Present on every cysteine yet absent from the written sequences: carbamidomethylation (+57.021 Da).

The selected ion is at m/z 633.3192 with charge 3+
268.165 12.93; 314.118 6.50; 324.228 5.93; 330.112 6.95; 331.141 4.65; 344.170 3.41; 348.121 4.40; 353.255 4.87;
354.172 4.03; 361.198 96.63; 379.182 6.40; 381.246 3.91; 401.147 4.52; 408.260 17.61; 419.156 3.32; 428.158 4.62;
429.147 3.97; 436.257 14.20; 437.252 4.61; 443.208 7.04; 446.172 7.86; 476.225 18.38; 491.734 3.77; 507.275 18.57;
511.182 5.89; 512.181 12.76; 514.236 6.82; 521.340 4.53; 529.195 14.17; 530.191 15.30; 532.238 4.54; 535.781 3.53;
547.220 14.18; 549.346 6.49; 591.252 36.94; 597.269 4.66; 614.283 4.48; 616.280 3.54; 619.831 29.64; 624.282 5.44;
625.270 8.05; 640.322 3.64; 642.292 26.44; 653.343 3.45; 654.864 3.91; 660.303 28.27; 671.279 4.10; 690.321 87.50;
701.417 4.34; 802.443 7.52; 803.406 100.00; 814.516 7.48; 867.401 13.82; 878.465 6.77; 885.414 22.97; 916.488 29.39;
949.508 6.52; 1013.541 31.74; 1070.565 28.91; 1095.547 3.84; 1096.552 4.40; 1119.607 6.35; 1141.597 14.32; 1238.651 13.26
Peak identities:
268.165	int(GPI)
314.118	b3-NH3
324.228	int(PII)
330.112	int(MDT-H2O)
331.141	b3
344.170	y2-NH3
348.121	int(MDT)
361.198	y2
419.156	int(AMDT)
428.158	b4-H2O
429.147	b4-NH3
436.257	int(PAGPI)
446.172	b4
476.225	y3
507.275	y8 2+
530.191	b5-NH3
535.781	y9 2+
547.220	b5
591.252	y4
619.831	y11 2+
642.292	b6-H2O
660.303	b6
690.321	y5
803.406	y6
867.401	b9-H2O
885.414	b9
916.488	y7
1013.541	y8
1070.565	y9
1095.547	b11
1096.552	b11 M+1
1141.597	y10
1238.651	y11
Peptide: QAMDTIPAGPIIVDDWR (0.99)
Calculated mass: 1896.9404 Da
Precursor error: -2.4 ppm
Intensity explained: 79%
Source protein: NADH-quinone oxidoreductase subunit D (nuoD, Q1D8S7)
Position in protein: 298-314
Protein's organism: Myxococcus xanthus
Precursor neutral mass: 1896.936 Da

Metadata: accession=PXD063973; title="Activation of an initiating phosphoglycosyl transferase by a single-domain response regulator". The sample originates from Myxococcus xanthus DK 1622. Experimental condition: strain: DK1622 background; material: cells. Enzymatic digestion was performed using trypsin. For these measurements the instrument was Orbitrap Exploris 480 and fragmentation was done by HCD.